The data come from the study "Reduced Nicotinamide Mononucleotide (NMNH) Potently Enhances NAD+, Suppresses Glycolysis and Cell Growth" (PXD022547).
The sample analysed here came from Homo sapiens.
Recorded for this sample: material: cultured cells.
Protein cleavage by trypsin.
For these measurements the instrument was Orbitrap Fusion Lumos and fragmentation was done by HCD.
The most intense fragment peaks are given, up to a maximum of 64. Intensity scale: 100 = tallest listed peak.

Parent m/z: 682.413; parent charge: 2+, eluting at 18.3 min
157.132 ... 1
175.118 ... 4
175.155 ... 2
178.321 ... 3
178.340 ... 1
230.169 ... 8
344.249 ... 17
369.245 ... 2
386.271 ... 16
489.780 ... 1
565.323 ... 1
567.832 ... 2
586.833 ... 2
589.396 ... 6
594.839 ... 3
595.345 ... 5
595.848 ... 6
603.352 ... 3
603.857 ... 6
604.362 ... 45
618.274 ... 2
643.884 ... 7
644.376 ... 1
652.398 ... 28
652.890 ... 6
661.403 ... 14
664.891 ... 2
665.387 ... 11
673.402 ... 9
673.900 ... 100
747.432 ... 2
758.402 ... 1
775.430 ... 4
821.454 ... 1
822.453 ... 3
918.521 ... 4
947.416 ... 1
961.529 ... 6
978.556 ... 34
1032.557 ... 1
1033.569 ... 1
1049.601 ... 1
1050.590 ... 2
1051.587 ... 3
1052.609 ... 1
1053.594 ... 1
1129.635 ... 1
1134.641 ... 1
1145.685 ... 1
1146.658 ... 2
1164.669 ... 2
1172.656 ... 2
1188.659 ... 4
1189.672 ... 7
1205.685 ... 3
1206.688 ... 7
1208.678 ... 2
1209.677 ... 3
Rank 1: [TMT6plex]-RPYEK[TMT6plex]GR, 65%; anything else, 35%
Observed mass: 1362.811 Da
Peak assignments:
175.118 → y1
230.169 → whole tag
386.271 → b1
489.780 → y6++
589.396 → y3
673.402 → parent-H2O++
673.900 → parent-NH3++
747.432 → a4
758.402 → b4-NH3
775.430 → b4
961.529 → y6-NH3
978.556 → y6